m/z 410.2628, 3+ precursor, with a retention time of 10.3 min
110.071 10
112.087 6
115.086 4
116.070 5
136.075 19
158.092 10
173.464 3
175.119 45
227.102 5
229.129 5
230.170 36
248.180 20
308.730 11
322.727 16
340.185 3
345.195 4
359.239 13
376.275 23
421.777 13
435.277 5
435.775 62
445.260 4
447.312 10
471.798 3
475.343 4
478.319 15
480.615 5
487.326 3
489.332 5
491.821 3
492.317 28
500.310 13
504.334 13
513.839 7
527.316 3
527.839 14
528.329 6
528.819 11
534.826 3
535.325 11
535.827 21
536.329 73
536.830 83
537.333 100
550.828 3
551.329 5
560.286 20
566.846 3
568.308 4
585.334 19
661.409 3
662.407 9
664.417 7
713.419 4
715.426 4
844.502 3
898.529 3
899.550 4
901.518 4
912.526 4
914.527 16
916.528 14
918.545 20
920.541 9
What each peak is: 175.119 is y_1; 359.239 is y_3; 585.334 is y_5; 471.798 is y_6++; 322.727 is b_2++; 435.775 is b_4++; 492.317 is b_5++; 527.839 is b_6++; 158.092 is y_1-NH3; 229.129 is y_2-NH3; 568.308 is y_5-NH3; 340.185 is internal-PEL; 112.087 is immonium R-NH3; 230.170 is whole tag
Possible identities:
  (+229.16)-GK(+229.16)PELAR: confident, 99%
Mods: a TMT 6/10/11-plex tag on the N-terminus and a TMT 6/10/11-plex tag on K2 | Molecular formula: C49[13C]8H99N13[15N]2O14 | Monoisotopic mass: 1227.7705 Da | Precursor error: -3.2 ppm | Intensity explained: 29% | Backbone bonds with an ion: 5 of 6 | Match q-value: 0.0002 | From protein: Nucleoporin NUP133 (NUP133, G0S9A7) | Protein's organism: Chaetomium thermophilum | Measured neutral mass: 1227.767 Da

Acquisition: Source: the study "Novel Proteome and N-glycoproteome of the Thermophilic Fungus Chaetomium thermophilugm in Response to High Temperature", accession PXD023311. The biological material was derived from Thermochaetoides thermophila. Experimental condition: strain: CGMCC 3.17990; material: mycelium; medium: CCM medium; time: 3 days growth; temperature: 30, 50 and 55 °C mixed in one TMT set; fraction: 14. Enzymatic digestion was performed using trypsin. The spectra come from Q Exactive Plus, and fragmentation was by HCD.